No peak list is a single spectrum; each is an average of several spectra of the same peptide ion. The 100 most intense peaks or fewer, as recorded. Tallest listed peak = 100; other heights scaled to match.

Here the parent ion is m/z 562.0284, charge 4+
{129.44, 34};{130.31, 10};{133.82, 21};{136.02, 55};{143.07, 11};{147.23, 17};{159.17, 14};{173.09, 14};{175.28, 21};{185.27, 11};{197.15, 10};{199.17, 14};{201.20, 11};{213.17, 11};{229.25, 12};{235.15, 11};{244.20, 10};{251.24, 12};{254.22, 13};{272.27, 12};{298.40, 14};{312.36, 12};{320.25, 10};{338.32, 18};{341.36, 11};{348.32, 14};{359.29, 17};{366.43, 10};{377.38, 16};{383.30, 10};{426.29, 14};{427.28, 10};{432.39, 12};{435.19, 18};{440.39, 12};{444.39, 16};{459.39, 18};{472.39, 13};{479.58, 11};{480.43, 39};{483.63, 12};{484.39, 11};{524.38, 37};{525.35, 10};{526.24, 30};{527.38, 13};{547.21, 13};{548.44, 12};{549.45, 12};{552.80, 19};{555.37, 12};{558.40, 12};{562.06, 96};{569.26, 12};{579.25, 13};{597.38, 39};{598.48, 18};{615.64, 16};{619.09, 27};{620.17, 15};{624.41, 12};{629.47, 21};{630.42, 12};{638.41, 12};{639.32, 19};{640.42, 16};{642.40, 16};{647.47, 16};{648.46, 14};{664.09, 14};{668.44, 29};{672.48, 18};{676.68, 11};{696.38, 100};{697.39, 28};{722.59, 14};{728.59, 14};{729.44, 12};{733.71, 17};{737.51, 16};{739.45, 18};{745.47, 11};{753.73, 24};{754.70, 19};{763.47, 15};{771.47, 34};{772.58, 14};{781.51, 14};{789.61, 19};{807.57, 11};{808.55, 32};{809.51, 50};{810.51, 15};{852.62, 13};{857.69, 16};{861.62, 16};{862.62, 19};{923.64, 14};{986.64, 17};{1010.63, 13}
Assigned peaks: 147.23 -> y1, 459.39 -> y4, 629.47 -> y6, 728.59 -> y7, 857.69 -> y8, 986.64 -> y9, 558.40 -> y10(2+), 615.64 -> y11(2+), 672.48 -> y12(2+), 789.61 -> y14(2+), 251.24 -> b2, 526.24 -> b4, 597.38 -> b5, 739.45 -> b7, 579.25 -> b5-H2O, 136.02 -> imm(Y), 527.38 -> b4+i, 598.48 -> b5+i
Putative IDs:
- HIDC(cam)AAAYNNEEEVGLALKK [high]
Chemical formula: C96H153N27O33S; Calculated monoisotopic mass: 2244.0845 Da; Cleavages seen: 14 of 19

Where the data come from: In terms of species, the sample is from Zea mays. Peptides were fragmented with HCD. Fragment tolerance: 0.5 m/z.